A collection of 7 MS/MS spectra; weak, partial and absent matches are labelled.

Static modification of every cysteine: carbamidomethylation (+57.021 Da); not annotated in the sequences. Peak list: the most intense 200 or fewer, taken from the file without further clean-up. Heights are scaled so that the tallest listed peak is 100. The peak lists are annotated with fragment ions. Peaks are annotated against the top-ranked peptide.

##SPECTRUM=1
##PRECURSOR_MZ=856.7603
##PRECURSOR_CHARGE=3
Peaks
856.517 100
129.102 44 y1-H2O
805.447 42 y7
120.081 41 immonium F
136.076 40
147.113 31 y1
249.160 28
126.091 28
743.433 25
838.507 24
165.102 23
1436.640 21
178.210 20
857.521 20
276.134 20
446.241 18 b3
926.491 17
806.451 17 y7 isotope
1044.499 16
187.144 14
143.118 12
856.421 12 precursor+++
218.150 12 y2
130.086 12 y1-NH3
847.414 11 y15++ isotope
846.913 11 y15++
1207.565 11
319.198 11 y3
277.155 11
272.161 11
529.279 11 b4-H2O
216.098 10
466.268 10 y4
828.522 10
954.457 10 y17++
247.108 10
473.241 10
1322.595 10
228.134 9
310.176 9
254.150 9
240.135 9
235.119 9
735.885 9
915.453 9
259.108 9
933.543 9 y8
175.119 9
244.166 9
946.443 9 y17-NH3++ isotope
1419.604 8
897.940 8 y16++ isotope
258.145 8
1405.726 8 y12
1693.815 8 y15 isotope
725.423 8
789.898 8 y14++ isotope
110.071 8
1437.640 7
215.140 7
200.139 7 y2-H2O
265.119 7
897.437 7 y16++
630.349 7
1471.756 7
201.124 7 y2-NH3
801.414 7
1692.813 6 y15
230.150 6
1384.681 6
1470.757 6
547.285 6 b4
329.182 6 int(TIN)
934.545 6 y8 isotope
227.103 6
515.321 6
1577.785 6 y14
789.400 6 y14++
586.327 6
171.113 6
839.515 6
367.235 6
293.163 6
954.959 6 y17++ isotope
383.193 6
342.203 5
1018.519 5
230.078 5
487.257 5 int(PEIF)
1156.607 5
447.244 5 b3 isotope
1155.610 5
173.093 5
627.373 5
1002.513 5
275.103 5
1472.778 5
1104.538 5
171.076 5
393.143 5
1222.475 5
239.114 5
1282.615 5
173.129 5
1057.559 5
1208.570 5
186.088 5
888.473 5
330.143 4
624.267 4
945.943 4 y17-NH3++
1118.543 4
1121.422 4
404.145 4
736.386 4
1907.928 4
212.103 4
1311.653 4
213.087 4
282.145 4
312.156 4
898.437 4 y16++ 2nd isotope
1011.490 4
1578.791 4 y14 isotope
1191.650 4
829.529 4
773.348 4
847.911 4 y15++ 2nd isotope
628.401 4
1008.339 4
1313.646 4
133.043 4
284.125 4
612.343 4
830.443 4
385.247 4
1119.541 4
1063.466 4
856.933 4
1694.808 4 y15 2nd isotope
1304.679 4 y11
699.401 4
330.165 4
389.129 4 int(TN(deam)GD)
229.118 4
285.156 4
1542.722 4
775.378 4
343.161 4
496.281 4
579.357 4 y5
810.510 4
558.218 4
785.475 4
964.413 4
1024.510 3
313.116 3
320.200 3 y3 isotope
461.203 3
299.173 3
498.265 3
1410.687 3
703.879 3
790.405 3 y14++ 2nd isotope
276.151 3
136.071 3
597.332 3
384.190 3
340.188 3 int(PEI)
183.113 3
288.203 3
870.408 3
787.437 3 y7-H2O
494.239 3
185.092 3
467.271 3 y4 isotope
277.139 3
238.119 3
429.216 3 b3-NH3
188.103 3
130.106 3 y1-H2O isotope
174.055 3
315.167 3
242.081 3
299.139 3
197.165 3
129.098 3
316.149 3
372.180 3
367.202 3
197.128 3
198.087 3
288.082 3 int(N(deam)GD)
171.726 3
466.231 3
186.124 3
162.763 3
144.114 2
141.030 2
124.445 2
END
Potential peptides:
  (ac)-FQKTINTN(deam)GDTNEQKPEIFTAK at M+1, fairly high, 90%
Calculated monoisotopic mass: 2566.2551 Da | Share of listed intensity explained: 30% | Backbone bonds with an ion: 15 of 21 | Precursor neutral mass: 2567.259 Da (M+1 peak)

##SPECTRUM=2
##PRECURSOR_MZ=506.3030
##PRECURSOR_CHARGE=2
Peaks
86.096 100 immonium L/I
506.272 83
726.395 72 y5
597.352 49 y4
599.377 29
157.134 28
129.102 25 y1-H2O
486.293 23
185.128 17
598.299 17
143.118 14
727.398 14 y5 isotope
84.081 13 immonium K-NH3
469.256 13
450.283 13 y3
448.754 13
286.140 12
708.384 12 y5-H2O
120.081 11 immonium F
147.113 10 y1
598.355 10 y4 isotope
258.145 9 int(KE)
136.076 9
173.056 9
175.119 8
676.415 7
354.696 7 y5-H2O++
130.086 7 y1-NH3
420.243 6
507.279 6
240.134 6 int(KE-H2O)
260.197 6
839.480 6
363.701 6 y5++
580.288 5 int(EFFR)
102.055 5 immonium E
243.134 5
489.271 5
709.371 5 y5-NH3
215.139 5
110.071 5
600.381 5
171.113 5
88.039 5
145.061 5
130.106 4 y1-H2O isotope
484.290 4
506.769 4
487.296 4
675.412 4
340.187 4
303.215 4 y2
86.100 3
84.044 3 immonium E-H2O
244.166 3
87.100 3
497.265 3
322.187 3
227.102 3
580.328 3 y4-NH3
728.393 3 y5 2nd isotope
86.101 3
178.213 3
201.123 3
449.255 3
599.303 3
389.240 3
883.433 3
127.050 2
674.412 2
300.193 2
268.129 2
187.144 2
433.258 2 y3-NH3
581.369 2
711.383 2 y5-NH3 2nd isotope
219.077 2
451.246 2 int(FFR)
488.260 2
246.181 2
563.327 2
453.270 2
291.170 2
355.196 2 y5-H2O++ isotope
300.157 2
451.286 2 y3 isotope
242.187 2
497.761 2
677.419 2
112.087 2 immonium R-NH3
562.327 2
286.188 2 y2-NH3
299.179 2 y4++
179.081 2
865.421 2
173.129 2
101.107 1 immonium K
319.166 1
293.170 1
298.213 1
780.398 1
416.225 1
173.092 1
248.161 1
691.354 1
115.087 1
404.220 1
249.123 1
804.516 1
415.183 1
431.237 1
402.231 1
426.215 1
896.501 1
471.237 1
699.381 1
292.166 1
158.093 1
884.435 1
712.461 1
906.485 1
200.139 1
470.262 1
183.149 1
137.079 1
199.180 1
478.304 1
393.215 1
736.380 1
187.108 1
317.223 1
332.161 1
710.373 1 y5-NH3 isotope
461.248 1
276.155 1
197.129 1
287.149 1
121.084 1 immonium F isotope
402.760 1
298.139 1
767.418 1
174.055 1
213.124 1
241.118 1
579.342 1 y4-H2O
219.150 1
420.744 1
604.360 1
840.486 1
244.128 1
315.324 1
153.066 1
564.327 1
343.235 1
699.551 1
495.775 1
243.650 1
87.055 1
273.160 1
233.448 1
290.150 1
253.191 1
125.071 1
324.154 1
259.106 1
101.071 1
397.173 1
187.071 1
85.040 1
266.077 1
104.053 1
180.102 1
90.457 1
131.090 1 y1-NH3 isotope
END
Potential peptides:
  (ac)-LKEFFRK at M+2, fairly high, 90%
Calculated monoisotopic mass: 1008.5757 Da | Share of listed intensity explained: 44% | Backbone bonds with an ion: 5 of 6 | Precursor neutral mass: 1010.591 Da (M+2 peak)

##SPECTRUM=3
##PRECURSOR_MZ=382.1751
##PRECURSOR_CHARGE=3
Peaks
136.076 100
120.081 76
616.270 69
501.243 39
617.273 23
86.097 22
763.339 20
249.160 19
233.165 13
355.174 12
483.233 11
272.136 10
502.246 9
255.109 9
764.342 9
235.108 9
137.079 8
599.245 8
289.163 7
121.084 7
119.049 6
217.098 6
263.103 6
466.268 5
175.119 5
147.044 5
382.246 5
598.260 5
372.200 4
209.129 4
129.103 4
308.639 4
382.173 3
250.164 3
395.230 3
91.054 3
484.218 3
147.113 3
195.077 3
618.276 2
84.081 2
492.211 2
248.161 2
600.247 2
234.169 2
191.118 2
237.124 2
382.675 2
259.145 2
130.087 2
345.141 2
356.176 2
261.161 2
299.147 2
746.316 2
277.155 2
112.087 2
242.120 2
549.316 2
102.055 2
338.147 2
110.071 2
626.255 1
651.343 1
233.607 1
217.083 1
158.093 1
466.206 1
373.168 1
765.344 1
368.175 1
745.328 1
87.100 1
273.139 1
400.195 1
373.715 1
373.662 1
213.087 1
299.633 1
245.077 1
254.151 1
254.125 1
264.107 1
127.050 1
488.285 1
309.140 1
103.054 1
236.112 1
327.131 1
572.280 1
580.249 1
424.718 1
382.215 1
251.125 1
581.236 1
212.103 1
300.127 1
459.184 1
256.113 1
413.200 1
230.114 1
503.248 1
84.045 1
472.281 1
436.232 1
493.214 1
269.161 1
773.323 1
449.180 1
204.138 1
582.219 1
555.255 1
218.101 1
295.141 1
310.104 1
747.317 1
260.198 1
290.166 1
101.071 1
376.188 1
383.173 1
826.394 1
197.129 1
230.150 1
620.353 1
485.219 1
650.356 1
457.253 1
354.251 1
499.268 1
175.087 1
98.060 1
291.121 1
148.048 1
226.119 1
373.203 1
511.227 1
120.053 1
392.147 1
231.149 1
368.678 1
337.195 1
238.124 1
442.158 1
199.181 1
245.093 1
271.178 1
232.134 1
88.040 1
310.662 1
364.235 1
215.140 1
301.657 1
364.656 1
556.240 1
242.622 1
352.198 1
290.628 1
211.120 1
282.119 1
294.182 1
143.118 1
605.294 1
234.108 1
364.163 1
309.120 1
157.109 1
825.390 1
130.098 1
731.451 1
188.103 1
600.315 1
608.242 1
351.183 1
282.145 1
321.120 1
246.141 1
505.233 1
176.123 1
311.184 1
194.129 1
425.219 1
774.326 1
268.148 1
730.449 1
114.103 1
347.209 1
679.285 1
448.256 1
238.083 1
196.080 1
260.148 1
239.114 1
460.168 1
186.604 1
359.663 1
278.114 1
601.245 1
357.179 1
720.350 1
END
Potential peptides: no reliable match
Precursor neutral mass: 1143.503 Da

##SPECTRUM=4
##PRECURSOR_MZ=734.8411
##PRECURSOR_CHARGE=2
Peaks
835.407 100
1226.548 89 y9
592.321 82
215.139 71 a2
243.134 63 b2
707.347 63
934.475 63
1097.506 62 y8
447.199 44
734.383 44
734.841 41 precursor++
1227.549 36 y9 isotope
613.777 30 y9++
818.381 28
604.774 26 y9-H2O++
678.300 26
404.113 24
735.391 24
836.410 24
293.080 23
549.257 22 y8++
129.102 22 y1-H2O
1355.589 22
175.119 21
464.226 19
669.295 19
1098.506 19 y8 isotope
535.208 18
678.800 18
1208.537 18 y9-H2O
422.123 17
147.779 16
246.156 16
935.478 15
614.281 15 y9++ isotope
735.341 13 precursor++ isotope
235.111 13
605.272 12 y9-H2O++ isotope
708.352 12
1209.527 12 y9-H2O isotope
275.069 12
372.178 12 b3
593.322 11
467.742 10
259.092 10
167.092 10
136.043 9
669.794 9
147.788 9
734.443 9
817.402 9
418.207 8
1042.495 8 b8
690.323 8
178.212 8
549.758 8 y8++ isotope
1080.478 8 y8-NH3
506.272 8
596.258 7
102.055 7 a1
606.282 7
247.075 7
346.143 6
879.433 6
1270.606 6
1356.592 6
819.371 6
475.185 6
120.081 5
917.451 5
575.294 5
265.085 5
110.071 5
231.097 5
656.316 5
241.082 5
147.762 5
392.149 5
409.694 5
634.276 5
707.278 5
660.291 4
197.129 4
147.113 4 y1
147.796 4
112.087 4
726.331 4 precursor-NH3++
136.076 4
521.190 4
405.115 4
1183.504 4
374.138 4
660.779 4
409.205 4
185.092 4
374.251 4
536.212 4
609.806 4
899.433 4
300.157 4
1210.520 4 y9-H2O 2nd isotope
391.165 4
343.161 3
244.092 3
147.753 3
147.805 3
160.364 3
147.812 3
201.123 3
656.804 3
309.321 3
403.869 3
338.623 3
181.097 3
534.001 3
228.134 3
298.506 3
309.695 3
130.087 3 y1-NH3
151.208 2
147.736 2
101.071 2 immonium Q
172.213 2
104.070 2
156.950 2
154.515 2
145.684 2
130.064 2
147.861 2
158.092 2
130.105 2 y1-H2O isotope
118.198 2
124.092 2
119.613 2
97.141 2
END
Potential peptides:
  (ac)-SIENQEWLIS(ph)K, fairly high, 95%
Calculated monoisotopic mass: 1467.6647 Da | Share of listed intensity explained: 35% | Backbone bonds with an ion: 4 of 10 | Precursor neutral mass: 1467.668 Da

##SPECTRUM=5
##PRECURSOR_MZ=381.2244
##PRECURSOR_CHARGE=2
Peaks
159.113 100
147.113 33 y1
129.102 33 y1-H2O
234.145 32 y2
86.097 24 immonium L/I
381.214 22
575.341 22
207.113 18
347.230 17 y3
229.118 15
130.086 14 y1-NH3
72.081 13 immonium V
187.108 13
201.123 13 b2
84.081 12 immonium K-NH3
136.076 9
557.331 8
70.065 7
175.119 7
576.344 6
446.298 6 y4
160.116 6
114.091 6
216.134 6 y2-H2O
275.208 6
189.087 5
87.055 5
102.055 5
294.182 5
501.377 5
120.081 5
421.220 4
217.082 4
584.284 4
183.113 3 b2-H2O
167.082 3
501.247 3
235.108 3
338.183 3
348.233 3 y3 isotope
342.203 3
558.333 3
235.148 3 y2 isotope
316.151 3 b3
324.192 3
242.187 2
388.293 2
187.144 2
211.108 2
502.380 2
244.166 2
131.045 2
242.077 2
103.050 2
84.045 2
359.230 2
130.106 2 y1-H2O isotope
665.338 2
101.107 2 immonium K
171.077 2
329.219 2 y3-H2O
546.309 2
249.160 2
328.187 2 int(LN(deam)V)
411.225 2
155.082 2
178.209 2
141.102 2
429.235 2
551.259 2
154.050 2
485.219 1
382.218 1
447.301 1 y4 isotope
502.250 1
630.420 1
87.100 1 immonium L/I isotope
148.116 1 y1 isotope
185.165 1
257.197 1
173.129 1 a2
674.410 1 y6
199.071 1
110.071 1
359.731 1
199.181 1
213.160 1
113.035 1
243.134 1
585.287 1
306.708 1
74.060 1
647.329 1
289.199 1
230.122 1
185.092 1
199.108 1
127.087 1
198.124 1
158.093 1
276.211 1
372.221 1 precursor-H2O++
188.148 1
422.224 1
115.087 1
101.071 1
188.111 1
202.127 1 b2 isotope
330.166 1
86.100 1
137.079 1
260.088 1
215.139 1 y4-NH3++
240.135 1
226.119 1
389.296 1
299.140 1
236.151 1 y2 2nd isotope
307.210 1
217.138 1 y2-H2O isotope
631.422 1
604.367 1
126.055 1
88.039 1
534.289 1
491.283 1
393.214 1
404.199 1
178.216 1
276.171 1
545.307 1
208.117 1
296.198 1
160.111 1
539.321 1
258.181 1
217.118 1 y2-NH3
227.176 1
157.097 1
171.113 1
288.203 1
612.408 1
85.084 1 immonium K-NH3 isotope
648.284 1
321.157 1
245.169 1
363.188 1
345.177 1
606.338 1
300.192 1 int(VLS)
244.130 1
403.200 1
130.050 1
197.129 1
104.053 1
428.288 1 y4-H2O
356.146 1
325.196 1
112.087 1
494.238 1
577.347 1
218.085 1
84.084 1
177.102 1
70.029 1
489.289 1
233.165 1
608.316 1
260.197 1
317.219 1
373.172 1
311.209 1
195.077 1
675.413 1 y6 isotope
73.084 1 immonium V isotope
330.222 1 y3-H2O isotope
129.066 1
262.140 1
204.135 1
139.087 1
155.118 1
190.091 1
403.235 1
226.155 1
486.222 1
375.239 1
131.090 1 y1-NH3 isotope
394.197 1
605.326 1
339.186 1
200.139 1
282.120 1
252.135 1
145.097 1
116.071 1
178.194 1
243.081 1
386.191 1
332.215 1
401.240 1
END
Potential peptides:
  SLN(deam)VLSK, high, 99%
Calculated monoisotopic mass: 760.4331 Da | Share of listed intensity explained: 35% | Backbone bonds with an ion: 6 of 6 | Precursor neutral mass: 760.434 Da

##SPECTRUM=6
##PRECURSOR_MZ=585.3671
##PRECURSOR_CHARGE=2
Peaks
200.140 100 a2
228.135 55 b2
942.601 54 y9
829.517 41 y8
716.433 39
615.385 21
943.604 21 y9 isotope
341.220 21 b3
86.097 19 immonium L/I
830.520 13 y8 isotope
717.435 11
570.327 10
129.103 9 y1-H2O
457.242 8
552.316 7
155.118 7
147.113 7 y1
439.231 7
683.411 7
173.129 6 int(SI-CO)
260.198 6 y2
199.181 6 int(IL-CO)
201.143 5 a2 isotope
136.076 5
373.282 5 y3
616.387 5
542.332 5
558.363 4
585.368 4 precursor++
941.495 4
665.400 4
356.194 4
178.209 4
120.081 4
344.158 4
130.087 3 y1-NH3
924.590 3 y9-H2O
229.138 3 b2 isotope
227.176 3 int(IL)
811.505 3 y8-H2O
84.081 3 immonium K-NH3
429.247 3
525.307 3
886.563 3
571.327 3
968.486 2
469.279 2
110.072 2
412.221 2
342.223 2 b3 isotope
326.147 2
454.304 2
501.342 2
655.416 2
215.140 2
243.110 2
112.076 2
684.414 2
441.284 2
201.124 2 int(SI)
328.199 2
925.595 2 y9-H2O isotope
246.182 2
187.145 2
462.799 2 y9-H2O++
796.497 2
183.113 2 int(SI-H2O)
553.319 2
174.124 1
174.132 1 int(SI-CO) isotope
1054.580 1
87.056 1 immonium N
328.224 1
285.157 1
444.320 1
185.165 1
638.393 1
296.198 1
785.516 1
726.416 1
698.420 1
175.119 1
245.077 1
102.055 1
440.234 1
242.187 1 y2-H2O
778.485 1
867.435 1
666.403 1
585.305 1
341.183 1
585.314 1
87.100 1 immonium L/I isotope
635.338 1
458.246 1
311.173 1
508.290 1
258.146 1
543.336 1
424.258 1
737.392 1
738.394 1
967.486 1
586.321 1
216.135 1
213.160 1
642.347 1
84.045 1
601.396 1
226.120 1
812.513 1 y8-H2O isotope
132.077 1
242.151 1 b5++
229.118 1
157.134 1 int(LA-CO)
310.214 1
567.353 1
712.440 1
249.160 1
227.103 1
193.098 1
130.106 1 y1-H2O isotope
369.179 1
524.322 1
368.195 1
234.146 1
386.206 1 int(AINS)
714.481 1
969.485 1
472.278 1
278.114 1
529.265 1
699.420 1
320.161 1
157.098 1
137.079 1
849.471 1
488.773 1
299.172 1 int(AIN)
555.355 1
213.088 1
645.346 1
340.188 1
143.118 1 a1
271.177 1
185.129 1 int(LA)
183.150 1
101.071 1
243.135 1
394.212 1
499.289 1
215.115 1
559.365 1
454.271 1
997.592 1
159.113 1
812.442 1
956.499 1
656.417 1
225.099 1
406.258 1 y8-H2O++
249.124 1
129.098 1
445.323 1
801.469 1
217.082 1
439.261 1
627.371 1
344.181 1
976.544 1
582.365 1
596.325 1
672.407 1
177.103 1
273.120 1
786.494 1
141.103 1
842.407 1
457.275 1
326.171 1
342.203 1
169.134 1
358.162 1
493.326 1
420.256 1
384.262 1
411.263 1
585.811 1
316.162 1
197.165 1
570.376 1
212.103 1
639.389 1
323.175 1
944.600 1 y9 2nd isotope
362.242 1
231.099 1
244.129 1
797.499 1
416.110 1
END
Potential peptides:
  (ac)-KGLAAINSILK, low, 60%
  K(ac)GLAAINSILK, very low, 35%
These differ only in where the modification sits.
Precursor neutral mass: 1168.720 Da

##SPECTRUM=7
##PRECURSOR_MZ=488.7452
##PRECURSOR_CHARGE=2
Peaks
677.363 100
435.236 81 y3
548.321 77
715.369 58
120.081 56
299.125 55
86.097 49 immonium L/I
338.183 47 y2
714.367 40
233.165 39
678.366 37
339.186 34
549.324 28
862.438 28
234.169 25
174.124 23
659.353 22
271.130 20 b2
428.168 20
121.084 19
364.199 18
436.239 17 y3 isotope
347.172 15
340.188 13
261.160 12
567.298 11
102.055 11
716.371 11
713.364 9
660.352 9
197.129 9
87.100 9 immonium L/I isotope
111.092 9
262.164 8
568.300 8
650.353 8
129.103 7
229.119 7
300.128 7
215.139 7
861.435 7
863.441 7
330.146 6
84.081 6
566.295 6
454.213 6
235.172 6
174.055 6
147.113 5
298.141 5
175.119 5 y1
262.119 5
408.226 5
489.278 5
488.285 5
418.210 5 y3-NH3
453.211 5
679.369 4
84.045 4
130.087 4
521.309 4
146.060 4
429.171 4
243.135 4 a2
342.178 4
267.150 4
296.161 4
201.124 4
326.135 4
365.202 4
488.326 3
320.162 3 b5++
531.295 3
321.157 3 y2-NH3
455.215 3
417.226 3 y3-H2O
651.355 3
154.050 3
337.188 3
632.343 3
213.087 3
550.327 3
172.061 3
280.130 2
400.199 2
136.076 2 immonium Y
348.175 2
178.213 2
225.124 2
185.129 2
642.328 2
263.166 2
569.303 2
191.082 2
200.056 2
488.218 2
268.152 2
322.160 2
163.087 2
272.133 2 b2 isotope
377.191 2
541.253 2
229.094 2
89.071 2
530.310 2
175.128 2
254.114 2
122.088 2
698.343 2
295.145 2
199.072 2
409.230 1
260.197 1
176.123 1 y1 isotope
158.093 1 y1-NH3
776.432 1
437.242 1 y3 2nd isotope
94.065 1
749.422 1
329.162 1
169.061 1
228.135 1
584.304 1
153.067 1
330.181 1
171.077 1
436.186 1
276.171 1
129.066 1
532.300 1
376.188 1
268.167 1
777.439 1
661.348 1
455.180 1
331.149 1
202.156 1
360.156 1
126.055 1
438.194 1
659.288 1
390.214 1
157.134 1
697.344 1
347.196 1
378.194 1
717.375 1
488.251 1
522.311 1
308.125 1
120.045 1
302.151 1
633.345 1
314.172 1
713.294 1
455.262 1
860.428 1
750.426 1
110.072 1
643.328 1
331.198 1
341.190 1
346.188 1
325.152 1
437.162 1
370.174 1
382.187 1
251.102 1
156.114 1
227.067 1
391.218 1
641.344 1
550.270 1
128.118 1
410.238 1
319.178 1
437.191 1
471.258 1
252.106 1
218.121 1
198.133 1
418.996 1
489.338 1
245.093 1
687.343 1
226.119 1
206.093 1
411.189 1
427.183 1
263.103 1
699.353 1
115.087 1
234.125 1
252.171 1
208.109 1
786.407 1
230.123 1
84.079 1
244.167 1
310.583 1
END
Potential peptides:
  (ac)-DLRN(deam)PYR, medium, 80%
  (ac)-DLR(cit)NPYR, very low, 15%
These differ only in where the modification sits.
Precursor neutral mass: 975.476 Da

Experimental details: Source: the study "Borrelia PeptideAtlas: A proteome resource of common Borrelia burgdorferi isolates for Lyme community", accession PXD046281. Organism(s): Borreliella burgdorferi. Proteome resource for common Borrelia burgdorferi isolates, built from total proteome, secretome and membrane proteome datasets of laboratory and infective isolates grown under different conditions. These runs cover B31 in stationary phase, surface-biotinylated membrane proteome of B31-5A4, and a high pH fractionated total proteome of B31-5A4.